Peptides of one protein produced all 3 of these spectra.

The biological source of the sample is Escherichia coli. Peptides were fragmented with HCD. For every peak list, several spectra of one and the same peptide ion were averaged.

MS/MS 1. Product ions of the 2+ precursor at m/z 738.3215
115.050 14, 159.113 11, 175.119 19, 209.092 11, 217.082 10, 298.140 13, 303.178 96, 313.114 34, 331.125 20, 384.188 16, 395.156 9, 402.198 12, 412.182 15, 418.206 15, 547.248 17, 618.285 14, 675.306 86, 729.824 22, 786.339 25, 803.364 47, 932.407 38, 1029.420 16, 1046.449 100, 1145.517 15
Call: GGESVND[Methyl]QGAEDQR
Est. probability: 99%
Fragment ions: b2 at 115.050 | y1 at 175.119 | internal ES at 217.082 | y2 at 303.178 | b4-H2O at 313.114 | b4 at 331.125 | b5-H2O at 412.182 | y3 at 418.206 | y4 at 547.248 | y5 at 618.285 | y6 at 675.306 | y7-NH3 at 786.339 | y7 at 803.364 | y8 at 932.407 | y9-NH3 at 1029.420 | y9 at 1046.449 | y10 at 1145.517

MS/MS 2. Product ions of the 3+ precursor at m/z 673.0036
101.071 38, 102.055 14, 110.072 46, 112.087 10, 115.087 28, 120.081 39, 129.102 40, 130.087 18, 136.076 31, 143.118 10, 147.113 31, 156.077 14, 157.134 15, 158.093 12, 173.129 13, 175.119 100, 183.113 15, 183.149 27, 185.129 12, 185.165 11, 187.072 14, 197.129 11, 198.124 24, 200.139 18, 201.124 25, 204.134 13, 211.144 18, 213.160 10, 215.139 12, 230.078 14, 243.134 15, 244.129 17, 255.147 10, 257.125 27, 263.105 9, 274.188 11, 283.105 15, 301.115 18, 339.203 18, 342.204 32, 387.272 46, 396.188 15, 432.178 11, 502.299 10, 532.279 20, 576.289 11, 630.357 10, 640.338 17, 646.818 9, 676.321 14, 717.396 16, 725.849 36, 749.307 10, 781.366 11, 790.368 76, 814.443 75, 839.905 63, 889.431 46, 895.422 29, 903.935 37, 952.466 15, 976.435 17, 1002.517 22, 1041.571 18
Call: LPQVEGTGGDVQPSQDLVR, carrying a sodium ion in place of a proton (+21.982 Da) at an undetermined site
Est. probability: 99%
Fragment ions: Imm-Q at 101.071 | Imm-E at 102.055 | Imm-R-NH3 at 112.087 | y1-NH3 at 158.093 | y1 at 175.119 | a2 at 183.149 | internal LV-CO at 185.165 | internal EG at 187.072 | b2 at 211.144 | internal LV at 213.160 | y2 at 274.188 | b3 at 339.203 | y3 at 387.272 | y4 at 502.299 | y5 at 630.357 | internal PSQDLV at 640.338 | y12^2 at 646.818 | y6 at 717.396 | y14^2 at 725.849 | y15-H2O^2 at 781.366 | y15^2 at 790.368 | y7 at 814.443 | y16^2 at 839.905 | y17-NH3^2 at 895.422 | y17^2 at 903.935 | y18^2 at 952.466 | b10 at 976.435 | y9 at 1041.571

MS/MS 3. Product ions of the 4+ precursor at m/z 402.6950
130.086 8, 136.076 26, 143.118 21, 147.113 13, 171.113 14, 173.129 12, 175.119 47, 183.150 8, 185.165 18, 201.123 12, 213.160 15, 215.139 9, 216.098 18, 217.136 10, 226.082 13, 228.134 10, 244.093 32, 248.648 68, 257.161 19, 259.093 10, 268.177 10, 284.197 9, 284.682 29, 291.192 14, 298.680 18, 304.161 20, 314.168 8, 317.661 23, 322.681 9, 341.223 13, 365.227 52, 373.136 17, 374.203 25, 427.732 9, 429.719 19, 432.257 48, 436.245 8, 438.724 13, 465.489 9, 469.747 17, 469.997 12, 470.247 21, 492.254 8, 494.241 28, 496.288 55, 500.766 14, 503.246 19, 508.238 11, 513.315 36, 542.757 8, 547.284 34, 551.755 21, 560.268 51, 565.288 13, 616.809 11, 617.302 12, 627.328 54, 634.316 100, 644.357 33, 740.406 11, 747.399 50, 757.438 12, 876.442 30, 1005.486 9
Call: LDM[Oxidation]LNEELSDKER
Est. probability: 99%
Fragment ions: y1 at 175.119 | a2 at 201.123 | internal NE-CO at 216.098 | internal NE-H2O at 226.082 | internal LN at 228.134 | internal NE at 244.093 | internal EE at 259.093 | y2 at 304.161 | y5^2 at 317.661 | internal NEE at 373.136 | y6^2 at 374.203 | y7-H2O^2 at 429.719 | y3 at 432.257 | y7^2 at 438.724 | y8-H2O^2 at 494.241 | y8^2 at 503.246 | y4 at 547.284 | y9-NH3^2 at 551.755 | y9^2 at 560.268 | y10^2 at 616.809 | y10^2 13C at 617.302 | y5 at 634.316 | y6 at 747.399 | y7 at 876.442 | y8 at 1005.486

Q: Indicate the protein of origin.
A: Chaperone protein ClpB (clpB, P63284).

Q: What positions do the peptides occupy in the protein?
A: LPQVEGTGGDVQPSQDLVR (71-89), GGESVNDQGAEDQR (145-158), LDMLNEELSDKER (441-453).

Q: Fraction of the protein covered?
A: The sequence coverage is 46 of 857 residues, equal to 5%.